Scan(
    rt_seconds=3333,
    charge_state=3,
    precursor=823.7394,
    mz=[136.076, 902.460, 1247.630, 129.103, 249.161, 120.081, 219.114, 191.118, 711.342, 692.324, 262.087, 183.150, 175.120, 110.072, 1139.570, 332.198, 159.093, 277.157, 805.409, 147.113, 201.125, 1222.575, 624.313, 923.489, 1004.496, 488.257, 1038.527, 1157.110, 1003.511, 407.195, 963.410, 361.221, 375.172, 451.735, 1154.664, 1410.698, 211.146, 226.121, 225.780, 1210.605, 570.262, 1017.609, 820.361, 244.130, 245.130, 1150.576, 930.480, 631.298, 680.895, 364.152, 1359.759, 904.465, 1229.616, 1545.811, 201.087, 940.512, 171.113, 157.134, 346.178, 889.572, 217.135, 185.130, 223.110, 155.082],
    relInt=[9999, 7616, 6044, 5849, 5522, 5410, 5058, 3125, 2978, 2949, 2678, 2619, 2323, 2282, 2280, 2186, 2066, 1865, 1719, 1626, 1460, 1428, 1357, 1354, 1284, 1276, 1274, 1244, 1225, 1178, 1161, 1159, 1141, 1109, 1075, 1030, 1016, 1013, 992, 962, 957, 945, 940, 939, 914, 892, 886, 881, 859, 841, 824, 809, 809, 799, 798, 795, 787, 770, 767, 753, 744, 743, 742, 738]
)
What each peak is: 175.12 = y1; 361.22 = y3; 692.32 = y6; 805.41 = y7; 902.46 = y8; 451.74 = y8(2+); 1003.51 = y9; 1150.58 = y10; 1247.63 = y11; 624.31 = y11(2+); 1410.70 = y12; 219.11 = b2; 332.20 = b3; 1222.58 = b10; 1229.62 = y11-H2O; 191.12 = a2; 157.13 = internal-LA-CO; 183.15 = internal-PL-CO; 185.13 = internal-LA; 201.13 = internal-LS; 211.15 = internal-PL; 217.14 = internal-PF-CO; 244.13 = internal-DK; 245.13 = internal-PF; 346.18 = internal-PFT; 407.20 = internal-YDK; 570.26 = internal-YYDK; 120.08 = immonium F; 136.08 = immonium Y
Shortlist: {"AFLASYYDKYPFTPLSEDVSR": "almost certain, 99%"}
Calculated monoisotopic mass: 2468.1900 Da | Error: +2.6 ppm | Intensity explained: 56% | Bond coverage: 11 of 20 | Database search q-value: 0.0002

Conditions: Enzyme used for proteolysis: trypsin. MS2 fragmentation method: HCD.